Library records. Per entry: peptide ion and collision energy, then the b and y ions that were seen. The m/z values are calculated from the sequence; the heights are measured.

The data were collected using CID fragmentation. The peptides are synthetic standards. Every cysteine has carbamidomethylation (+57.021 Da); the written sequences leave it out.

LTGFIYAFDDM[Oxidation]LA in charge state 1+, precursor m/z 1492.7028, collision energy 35
532.313	1	b5
580.228	2	y5
695.376	2	b6
727.297	10	y6
766.413	4	b7
798.334	18	y7
913.482	19	b8
961.397	30	y8
1028.509	19	b9
1074.481	10	y9
1143.536	27	b10
1278.571	9	y11
1290.571	50	b11
1379.619	1	y12
1403.655	100	b12

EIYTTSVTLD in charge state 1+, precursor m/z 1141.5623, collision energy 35
534.277	7	y5
608.293	11	b5
635.325	11	y6
695.325	15	b6
736.372	11	y7
794.393	48	b7
895.441	70	b8
899.436	26	y8
1008.525	100	b9
1012.520	15	y9

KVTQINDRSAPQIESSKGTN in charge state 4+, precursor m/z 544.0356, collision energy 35
291.130	2	y3
297.148	2	y6 2+
361.669	5	y7 2+
400.219	2	b7 2+
404.223	2	b11 3+
418.211	14	y8 2+
419.225	5	y4
446.909	41	b12 3+
484.604	49	b13 3+
506.257	11	y5
521.786	4	b9 2+
527.618	30	b14 3+
530.767	8	y10 2+
535.261	44	y15 3+
556.629	5	b15 3+
557.304	28	b10 2+
585.639	1	b16 3+
593.289	55	y6
605.831	4	b11 2+
628.338	13	b17 3+
669.860	100	b12 2+
681.027	11	b19 3+
682.347	3	y19 3+
722.332	31	y7
726.402	60	b13 2+
790.923	10	b14 2+
799.431	2	b7
835.416	10	y8
877.955	3	b16 2+

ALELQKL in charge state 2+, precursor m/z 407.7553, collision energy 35
132.102	7	y1
185.128	38	b2
260.197	10	y2
314.171	14	b3
315.695	5	y5 2+
342.208	21	b6 2+
372.237	5	y6 2+
388.255	12	y3
427.255	7	b4
501.340	29	y4
555.314	13	b5
630.382	100	y5
683.409	23	b6
743.466	1	y6

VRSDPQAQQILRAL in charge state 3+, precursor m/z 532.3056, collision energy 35
203.139	7	y2
229.622	1	b4 2+
342.177	4	b6 2+
357.237	3	y6 2+
359.240	16	y3
377.696	16	b7 2+
421.266	6	y7 2+
441.725	16	b8 2+
456.785	5	y8 2+
458.236	11	b4
472.324	42	y4
505.754	33	b9 2+
520.814	9	y9 2+
562.296	39	b10 2+
569.341	12	y10 2+
585.408	17	y5
618.838	24	b11 2+
626.854	7	y11 2+
670.370	2	y12 2+
683.347	14	b6
696.889	54	b12 2+
713.467	14	y6
732.408	100	b13 2+
748.421	2	y13 2+
754.384	5	b7
841.525	4	y7
882.443	3	b8

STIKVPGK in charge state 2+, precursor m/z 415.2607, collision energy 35
147.113	13	y1
189.087	27	b2
200.631	72	y4 2+
204.134	8	y2
301.187	71	y3
302.171	33	b3
313.697	2	b6 2+
321.221	53	y6 2+
342.208	6	b7 2+
371.745	51	y7 2+
400.255	76	y4
430.266	17	b4
528.350	71	y5
529.334	86	b5
626.387	12	b6
641.434	100	y6
683.409	27	b7
742.482	4	y7

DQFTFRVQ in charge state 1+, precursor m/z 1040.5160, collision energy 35
549.314	2	y4
795.378	6	b6
797.430	2	y6
894.447	10	b7
925.489	100	y7